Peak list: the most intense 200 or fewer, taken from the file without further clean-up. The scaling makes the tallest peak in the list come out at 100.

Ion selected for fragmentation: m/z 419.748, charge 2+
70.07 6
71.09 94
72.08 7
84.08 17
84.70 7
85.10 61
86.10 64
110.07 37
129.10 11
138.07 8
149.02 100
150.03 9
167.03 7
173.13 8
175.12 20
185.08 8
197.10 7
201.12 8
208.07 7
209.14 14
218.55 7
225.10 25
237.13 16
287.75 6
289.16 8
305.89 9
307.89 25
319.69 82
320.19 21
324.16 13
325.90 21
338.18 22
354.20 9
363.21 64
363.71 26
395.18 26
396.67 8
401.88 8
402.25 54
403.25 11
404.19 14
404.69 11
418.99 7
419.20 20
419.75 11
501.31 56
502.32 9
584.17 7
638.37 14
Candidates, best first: {"ISHVLNR": "very high, 99%"}
Intensity explained: 55%; Cleavages seen: 6 of 6; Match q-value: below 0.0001; Protein: Probable septum site-determining protein MinC (minC, A0ABM5LZM9); Location: 176-182; Taxon: Bacillus atrophaeus; Measured neutral mass: 837.481 Da; Order taken from the database: none
Interpreted peaks: 175.12 [y1 +R] | 289.16 [y2 +N] | 402.25 [y3 +L] | 501.31 [y4 +V] | 638.37 [y5 +H] | 319.69 [y5 2+] | 363.21 [y6 2+ +S] | 201.12 [b2 +IS] | 338.18 [b3 +H] | 354.20 [y6-H2O 2+] | 173.13 [a2] | 419.75 [precursor 2+] | 197.10 [SH-CO internal] | 209.14 [HV-CO internal] | 225.10 [SH internal] | 237.13 [HV internal] | 324.16 [SHV internal] | 72.08 [immonium V] | 86.10 [immonium L/I] | 110.07 [immonium H] | 320.19 [y5 2+ isotope] | 363.71 [y6 2+ isotope] | 403.25 [y3 isotope] | 502.32 [y4 isotope]

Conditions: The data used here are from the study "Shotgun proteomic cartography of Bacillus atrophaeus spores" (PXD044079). Sample origin: Bacillus atrophaeus ATCC 9372. Shotgun proteomics was used to catalogue the proteome of Bacillus atrophaeus spores, a biological indicator used to test decontamination procedures. Four spore protein samples were analysed. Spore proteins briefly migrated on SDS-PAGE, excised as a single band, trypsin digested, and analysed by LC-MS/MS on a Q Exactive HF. Conditions of this sample: strain: ATCC 9372; material: spores; extract: SDS-PAGE single band, trypsin digest. Digestion enzyme: trypsin. Source instrument: Q Exactive HF.